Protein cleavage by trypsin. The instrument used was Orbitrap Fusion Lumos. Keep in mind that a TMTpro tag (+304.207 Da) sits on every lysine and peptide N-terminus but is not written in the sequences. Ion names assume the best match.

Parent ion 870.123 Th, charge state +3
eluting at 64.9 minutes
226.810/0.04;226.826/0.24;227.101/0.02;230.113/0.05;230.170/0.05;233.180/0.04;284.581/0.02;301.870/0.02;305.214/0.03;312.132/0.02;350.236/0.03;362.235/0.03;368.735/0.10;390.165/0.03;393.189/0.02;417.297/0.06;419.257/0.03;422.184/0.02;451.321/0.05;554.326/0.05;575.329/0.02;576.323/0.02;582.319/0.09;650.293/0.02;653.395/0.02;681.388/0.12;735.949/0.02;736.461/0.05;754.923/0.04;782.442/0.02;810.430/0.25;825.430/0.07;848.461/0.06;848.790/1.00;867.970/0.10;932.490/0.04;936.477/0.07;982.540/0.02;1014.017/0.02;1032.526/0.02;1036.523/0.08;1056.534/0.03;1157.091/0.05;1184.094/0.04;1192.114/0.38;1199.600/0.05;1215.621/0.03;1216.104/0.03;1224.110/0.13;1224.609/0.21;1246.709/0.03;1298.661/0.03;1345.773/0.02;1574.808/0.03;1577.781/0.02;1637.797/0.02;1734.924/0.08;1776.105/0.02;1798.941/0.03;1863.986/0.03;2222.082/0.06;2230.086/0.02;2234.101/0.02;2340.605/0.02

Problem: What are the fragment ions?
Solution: 305.214 = cleaved tag, 362.235 = b1, 368.735 = y3 2+, 390.165 = int. PEY, 419.257 = b2, 451.321 = y1, 554.326 = a3, 582.319 = b3, 653.395 = a4, 681.388 = b4, 736.461 = y3, 810.430 = b5, 848.790 = precursor-CH4SO 3+, 1014.017 = y14 2+, 1036.523 = b7, 1199.600 = b8, 1246.709 = y8-CH4SO, 1298.661 = b9, 1345.773 = y9-CH4SO, 1734.924 = y12-CH4SO, 1798.941 = y12, 1863.986 = y13-CH4SO, 2230.086 = y16-NH3

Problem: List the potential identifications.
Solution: GGYVEPEYVQAM(+15.99)LDREK (confidence 0.99)

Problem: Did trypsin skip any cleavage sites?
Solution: 1 missed: after R15.